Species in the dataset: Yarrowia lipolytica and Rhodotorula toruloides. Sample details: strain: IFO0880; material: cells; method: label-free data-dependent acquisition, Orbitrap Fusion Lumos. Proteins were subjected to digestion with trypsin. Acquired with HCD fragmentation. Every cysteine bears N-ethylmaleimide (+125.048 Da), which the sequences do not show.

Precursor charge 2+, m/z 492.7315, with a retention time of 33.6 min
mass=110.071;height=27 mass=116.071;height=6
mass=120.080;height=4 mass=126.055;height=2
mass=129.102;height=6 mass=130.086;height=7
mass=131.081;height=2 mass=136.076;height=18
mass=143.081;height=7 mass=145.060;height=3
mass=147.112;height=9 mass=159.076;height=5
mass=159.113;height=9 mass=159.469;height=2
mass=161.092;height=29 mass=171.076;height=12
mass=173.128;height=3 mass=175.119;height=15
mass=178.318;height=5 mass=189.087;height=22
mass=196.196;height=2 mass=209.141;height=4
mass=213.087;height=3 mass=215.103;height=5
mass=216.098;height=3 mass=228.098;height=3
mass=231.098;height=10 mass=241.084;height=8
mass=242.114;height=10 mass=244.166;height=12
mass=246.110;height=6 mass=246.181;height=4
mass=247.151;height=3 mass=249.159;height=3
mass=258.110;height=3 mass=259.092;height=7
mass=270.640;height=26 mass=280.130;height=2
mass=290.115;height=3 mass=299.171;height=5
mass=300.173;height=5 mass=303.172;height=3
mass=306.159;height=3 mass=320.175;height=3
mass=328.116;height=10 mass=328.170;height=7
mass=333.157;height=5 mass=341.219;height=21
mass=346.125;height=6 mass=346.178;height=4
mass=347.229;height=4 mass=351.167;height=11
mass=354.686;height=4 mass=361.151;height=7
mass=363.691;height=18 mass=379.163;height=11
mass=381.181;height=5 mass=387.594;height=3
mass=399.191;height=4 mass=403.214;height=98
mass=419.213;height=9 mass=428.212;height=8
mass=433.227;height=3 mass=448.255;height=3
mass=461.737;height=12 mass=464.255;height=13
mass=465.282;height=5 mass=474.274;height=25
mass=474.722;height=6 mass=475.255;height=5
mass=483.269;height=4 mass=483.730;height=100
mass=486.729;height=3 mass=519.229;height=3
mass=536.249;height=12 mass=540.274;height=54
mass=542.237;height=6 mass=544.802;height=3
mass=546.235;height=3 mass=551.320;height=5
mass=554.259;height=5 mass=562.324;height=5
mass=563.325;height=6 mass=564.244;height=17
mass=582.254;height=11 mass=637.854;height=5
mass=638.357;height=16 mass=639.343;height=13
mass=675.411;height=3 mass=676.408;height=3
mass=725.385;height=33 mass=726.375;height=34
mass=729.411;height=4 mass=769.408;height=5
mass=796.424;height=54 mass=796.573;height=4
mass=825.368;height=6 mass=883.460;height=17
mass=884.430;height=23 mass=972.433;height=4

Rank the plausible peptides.
EESVHPMR - confident

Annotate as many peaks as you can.
110.071 [imm. H], 175.119 [y1], 231.098 [a2], 241.084 [b2-H2O], 259.092 [b2], 270.640 [y4^2], 306.159 [y2], 320.175 [y5^2], 328.116 [b3-H2O], 346.125 [b3], 354.686 [y6-H2O^2], 363.691 [y6^2], 403.214 [y3], 428.212 [y7^2], 483.730 [precursor-H2O^2], 540.274 [y4], 554.259 [a5], 564.244 [b5-H2O], 582.254 [b5], 639.343 [y5], 726.375 [y6]